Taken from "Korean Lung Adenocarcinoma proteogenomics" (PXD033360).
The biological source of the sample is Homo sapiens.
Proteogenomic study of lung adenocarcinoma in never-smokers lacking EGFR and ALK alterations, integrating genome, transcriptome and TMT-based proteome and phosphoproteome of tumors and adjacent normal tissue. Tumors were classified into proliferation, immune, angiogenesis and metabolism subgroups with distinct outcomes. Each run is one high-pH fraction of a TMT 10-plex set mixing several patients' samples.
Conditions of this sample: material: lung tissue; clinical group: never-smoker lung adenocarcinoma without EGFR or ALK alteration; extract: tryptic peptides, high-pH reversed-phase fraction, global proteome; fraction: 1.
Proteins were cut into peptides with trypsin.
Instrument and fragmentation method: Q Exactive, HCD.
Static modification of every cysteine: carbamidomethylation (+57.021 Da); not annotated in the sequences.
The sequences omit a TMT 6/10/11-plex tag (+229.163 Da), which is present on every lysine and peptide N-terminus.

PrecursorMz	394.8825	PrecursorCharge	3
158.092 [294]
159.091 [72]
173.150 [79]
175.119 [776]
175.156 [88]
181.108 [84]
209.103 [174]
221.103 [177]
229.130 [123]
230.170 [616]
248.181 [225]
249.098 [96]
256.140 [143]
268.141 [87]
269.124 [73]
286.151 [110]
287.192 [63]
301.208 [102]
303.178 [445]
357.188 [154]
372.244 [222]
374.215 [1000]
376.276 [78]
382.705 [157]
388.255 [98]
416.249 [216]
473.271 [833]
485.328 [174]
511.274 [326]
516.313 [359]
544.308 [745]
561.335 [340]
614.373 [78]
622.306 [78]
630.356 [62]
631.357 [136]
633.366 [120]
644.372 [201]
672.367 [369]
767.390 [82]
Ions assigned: 175.119 is y1, 303.178 is y3, 374.215 is y4, 511.274 is y5, 256.140 is y5++, 767.390 is y8, 416.249 is b1, 473.271 is b2, 544.308 is b3, 672.367 is b4, 158.092 is y1-NH3, 229.130 is y2-NH3, 286.151 is y3-NH3, 357.188 is y4-NH3, 622.306 is y6-NH3, 388.255 is a1, 516.313 is a3, 644.372 is a4, 181.108 is internal-HA-CO, 209.103 is internal-HA, 159.091 is W immonium, 230.170 is intact tag
Potential peptides:
  WGAQHAGAR (very strong)
Modifications: only the fixed ones
Monoisotopic mass: 1181.6257 Da
Share of listed intensity explained: 76%
Backbone bonds with an ion: 7 of 8
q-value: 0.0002
Taxon: Homo sapiens
Order taken from the database: G7-A8